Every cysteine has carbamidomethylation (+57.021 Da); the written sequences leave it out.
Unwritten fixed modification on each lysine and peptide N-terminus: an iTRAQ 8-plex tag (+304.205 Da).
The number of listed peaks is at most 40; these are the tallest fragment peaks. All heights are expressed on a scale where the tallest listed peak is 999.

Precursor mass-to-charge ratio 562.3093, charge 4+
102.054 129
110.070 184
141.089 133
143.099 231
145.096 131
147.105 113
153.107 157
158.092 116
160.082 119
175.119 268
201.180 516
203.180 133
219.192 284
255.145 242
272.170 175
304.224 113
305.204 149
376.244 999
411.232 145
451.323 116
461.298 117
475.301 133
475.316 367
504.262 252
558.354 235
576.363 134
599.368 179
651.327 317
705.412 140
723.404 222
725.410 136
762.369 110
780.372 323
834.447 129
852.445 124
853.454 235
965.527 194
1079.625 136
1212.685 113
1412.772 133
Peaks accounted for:
175.12	y(1)
272.17	y(2)
504.26	y(4)
651.33	y(5)
780.37	y(6)
1212.69	y(7)
1412.77	y(9)
376.24	b(1)
475.32	b(2)
576.36	b(3)
705.41	b(4)
834.45	b(5)
158.09	y(1)-NH3
255.15	y(2)-NH3
762.37	y(6)-H2O
558.35	b(3)-H2O
725.41	b(8)-NH3++
102.05	immonium E
Ranked matches:
* AVTEETVKEFMTPR, probability 99%
Intensity explained: 53%
Cleavages seen: 11 of 13
Source protein: Tryptophan--tRNA ligase, cytoplasmic (Wars1, P32921)
Residues: 455-468
Organism: Mus musculus
Stretches of unproven order: T6-V7, M11-T12

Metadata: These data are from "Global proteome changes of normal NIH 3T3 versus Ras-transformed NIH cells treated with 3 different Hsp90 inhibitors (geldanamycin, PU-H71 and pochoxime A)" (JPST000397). The origin of the sample is Mus musculus. The sample: material: cultured fibroblast cells; time: 24 h treatment; medium: DMEM with 10% fetal bovine serum; mixed in run: normal NIH-3T3 and Ras-transformed NIH-3T3 cells treated with vehicle (DMSO), geldanamycin, PU-H71 or pochoxime A. Cleavage enzyme: trypsin. Analysis was carried out on TripleTOF 5600.